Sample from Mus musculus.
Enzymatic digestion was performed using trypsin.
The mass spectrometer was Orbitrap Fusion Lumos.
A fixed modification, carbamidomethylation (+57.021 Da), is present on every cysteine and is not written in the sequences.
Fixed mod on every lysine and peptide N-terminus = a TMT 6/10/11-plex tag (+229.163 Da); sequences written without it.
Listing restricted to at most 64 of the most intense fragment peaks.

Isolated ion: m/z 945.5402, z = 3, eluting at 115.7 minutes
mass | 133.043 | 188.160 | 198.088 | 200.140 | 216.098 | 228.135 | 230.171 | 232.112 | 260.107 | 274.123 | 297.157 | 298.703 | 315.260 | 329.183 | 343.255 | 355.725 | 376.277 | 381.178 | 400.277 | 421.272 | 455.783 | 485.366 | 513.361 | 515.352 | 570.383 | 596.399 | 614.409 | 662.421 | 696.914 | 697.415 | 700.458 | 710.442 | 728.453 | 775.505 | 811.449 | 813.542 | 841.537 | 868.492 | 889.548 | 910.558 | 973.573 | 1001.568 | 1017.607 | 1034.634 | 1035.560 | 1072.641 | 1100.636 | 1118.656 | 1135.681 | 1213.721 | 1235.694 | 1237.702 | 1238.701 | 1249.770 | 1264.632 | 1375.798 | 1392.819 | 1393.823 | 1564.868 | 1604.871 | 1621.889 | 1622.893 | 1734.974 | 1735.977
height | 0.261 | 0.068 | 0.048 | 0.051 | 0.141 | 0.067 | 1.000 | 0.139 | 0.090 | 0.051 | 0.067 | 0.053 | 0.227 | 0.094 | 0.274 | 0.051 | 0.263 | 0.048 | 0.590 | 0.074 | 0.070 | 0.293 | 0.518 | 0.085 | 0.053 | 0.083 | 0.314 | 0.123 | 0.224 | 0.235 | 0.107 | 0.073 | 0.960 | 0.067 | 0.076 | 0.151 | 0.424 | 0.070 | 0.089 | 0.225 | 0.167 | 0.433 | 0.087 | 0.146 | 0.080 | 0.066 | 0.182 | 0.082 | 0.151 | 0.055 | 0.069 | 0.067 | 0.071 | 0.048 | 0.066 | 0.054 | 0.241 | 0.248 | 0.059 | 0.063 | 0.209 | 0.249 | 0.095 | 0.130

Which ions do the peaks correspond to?
133.043 immonium C(cam), 198.088 int(TN-H2O), 200.140 int(NL-CO), 216.098 int(TN), 228.135 int(NL), 230.171 cleaved tag, 232.112 int(CV-CO), 260.107 int(CV), 274.123 int(LC), 315.260 a1, 329.183 int(ITN), 343.255 b1, 376.277 y1, 400.277 b2, 485.366 a3, 513.361 b3, 515.352 y2-NH3, 596.399 b4-H2O, 614.409 b4, 662.421 y3-NH3, 696.914 y11²⁺, 697.415 y11²⁺+i, 700.458 a5, 710.442 b5-H2O, 728.453 b5, 775.505 y4-NH3, 811.449 y14²⁺, 813.542 a6, 841.537 b6, 889.548 y5-NH3, 973.573 a7, 1001.568 b7, 1017.607 y7-NH3, 1034.634 y7, 1072.641 a8, 1100.636 b8, 1118.656 y8-NH3, 1135.681 y8, 1213.721 b9, 1375.798 y11-NH3, 1392.819 y11, 1393.823 y11+i, 1564.868 y13, 1604.871 y14-NH3, 1621.889 y14, 1622.893 y14+i, 1734.974 y15, 1735.977 y15+i

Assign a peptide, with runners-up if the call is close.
{"LGITNLCVIGGDGSLTGANLFRK": 0.99}